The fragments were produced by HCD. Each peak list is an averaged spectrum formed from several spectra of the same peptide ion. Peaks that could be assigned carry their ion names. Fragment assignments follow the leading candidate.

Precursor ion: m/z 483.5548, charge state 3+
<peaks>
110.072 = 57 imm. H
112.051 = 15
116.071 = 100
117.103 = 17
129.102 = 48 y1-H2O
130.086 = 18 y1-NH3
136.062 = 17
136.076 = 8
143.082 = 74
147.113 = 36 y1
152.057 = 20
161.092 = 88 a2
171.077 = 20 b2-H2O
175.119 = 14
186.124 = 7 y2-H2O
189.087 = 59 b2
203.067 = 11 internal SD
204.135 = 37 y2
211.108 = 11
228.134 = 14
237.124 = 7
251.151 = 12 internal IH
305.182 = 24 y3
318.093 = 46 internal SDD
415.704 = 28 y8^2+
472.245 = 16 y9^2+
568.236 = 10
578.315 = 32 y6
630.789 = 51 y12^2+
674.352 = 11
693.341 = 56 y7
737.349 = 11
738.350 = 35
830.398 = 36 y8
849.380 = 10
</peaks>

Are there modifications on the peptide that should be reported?
Yep: deamidation on N8.

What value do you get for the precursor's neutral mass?
1447.643 Da. Working: subtract the proton mass 1.00728 from the m/z, then multiply by 3.

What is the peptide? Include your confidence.
STSDDIHN[Deamidated]TTATGK
Confidence: 0.99

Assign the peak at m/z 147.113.
Ion: y1. m/z: 147.113. Corresponds to the last residue (K), charge 1+.